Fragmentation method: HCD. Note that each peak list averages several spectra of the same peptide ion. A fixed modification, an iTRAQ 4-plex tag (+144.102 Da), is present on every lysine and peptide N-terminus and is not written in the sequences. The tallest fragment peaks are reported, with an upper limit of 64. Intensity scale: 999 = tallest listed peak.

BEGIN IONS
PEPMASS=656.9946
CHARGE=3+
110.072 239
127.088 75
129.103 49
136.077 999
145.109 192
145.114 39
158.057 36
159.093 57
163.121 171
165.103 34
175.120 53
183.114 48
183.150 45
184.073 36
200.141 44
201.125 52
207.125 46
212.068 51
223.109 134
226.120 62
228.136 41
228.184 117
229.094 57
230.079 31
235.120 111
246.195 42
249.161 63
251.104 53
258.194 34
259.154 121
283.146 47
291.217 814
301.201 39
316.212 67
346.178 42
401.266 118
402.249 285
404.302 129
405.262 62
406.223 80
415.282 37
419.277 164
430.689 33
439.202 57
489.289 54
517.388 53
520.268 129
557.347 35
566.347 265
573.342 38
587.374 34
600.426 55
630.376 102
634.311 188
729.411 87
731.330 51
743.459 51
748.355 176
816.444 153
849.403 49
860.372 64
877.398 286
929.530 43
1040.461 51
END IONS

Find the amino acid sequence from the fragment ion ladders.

Precursor at m/z 656.9946 and 3+, hence neutral mass 1967.962 Da.

Series: y; read from: C-terminus; start: water plus a proton (19.018):
y1 291.217: +272.199 = K(+144.10)
y2 419.277: +128.060 = Q
y3 566.347: +147.070 = F
y4 729.411: +163.064 = Y
y5 816.444: +87.033 = S
y6 929.530: +113.086 = L/I
From the last y ion up to MH+: 1039.44 = a gap, not read here

b ions: N-terminus first, starting mass one proton (1.007):
b1 259.154: +258.147 = N with the terminal +144.10
b2 406.223: +147.069 = F
b3 520.268: +114.045 = N
b4 634.311: +114.043 = N
b5 748.355: +114.044 = N
b6 877.398: +129.043 = E
b7 1040.461: +163.063 = Y

Sequence matched: NFNNNEYLSYFQK (theoretical mass 1967.962 Da). Telling L from I takes more than these masses.

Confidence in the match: secure, 99%
What each peak is: imm Y = 136.077, cleaved tag = 145.109, LS-H2O internal = 183.114, LS internal = 201.125, SY-CO internal = 223.109, NN internal = 229.094, SY internal = 251.104, b1 = 259.154, y1 = 291.217, y2-H2O = 401.266, y2-NH3 = 402.249, b2 = 406.223, y2 = 419.277, YFQ internal = 439.202, b3 = 520.268, y3 = 566.347, b4 = 634.311, y4 = 729.411, b5-NH3 = 731.330, b5 = 748.355, y5 = 816.444, a6 = 849.403, b6-NH3 = 860.372, b6 = 877.398, y6 = 929.530, b7 = 1040.461